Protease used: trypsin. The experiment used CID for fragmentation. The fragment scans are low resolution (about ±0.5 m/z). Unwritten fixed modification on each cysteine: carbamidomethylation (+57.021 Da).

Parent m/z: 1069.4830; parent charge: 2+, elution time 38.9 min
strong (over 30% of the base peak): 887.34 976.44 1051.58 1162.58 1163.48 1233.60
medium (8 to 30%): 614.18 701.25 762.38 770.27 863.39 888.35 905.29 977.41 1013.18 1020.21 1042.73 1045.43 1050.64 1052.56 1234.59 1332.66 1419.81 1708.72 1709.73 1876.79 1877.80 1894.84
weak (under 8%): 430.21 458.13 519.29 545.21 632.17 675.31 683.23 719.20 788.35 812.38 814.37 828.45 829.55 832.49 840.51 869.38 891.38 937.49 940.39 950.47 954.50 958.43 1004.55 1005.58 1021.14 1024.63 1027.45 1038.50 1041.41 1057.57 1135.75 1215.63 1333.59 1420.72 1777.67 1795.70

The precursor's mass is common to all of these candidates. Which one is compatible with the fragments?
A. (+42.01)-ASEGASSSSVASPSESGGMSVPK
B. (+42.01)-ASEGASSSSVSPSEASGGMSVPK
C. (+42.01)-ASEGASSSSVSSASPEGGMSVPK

Best fit: A

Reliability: 0.99
Labelled peaks: y7 (675.31) | y8 (762.38) | y9 (891.38) | y12 (1162.58) | y13 (1233.60) | y14 (1332.66) | y15 (1419.81) | y22^2+ (1013.18) | b5 (458.13) | b6 (545.21) | b7 (632.17) | b8 (719.20) | b11 (976.44) | b19 (1708.72) | b20 (1795.70) | b21 (1894.84) | y11-H2O (1057.57) | y13-H2O (1215.63) | b7-H2O (614.18) | b8-H2O (701.25) | b9-H2O (788.35) | b10-H2O (887.34) | b11-H2O (958.43) | b12-H2O (1045.43) | b20-H2O (1777.67) | b21-H2O (1876.79) | b10 or y20^2+ (905.29) | b10-H2O isotope (888.35) | b11 isotope (977.41) | y12 isotope (1163.48) | y13 isotope (1234.59) | y14 isotope (1333.59) | y15 isotope (1420.72) | b19 isotope (1709.73) | b21-H2O isotope (1877.80)